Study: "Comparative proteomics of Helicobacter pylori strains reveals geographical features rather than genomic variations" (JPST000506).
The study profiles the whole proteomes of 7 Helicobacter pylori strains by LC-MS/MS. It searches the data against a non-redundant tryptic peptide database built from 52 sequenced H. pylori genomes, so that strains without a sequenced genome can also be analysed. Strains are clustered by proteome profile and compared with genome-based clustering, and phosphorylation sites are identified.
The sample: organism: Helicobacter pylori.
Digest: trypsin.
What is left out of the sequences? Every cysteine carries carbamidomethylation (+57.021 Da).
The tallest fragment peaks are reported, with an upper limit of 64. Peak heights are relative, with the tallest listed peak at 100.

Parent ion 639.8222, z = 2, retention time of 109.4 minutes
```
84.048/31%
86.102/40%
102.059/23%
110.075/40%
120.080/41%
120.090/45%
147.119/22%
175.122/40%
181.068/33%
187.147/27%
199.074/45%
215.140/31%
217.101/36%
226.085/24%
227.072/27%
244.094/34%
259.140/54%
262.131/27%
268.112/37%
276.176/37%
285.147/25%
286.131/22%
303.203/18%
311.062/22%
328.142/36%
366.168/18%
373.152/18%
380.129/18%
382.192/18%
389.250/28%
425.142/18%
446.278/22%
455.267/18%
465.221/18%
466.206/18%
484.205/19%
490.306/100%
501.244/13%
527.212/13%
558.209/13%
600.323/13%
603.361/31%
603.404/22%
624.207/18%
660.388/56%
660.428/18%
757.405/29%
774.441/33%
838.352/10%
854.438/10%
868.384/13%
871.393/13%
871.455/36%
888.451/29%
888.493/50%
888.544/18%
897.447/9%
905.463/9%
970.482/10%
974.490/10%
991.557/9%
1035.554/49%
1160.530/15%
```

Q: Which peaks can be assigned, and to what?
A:
175.122 → y1
389.250 → y3
490.306 → y4
774.441 → y7
888.493 → y8
1035.554 → y9
244.094 → b2
259.140 → y2-NH3
757.405 → y7-NH3
871.455 → y8-NH3
226.085 → b2-H2O
373.152 → b3-H2O
120.080 → F immonium

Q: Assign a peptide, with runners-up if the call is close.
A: ENFNNGITLTR (firm, 99%)

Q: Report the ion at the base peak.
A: You are looking at y4 at m/z 490.306, which corresponds to the last 4 residues (TLTR), charge 1+.

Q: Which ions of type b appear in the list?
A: b2.